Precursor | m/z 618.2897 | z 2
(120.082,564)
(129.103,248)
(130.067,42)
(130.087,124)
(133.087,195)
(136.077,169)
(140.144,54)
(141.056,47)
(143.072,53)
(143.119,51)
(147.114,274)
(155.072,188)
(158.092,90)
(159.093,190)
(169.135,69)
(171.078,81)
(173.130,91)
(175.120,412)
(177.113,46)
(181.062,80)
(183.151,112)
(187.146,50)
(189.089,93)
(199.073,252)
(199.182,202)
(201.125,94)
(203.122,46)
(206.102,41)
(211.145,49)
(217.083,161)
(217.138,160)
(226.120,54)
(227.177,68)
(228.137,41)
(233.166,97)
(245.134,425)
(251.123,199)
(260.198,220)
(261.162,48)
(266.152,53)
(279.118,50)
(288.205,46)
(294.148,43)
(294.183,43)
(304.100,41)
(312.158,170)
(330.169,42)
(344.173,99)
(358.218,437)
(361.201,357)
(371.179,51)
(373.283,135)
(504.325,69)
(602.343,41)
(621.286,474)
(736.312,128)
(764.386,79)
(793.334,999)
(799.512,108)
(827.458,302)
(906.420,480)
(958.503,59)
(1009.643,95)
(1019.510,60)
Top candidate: ESLLGDMEWR (almost certain, 99%)
Modified residues: none
Chemical formula: C53H82N14O18S
Bonds covered: 7 of 9
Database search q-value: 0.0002
Precursor neutral mass: 1234.565 Da
Order taken from the database: E1-S2, M7-E8
Fragment matches:
- 793.33: y6
- 906.42: y7
- 621.29: y4
- 175.12: y1
- 361.20: y2
- 199.07: b2-H2O
- 199.18: int(LL-CO)
- 159.09: Imm-W
- 312.16: b3-H2O
- 217.08: b2
- 736.31: y5
- 344.17: y2-NH3
- 201.13: int(SL)
- 189.09: a2
- 173.13: int(SL-CO)
- 158.09: y1-NH3
- 227.18: int(LL)
- 1019.51: y8
- 330.17: b3
- 304.10: int(GDM)

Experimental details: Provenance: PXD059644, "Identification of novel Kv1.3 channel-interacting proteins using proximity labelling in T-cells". The biological material was derived from Homo sapiens. Sample details: strain: Jurkat clone E6-1; material: cells; medium: RPMI-1640 with 10% FBS. Protease: trypsin. The mass spectrometer was Q Exactive. Where isotope peaks gave a fragment's charge, it was converted to its singly charged m/z.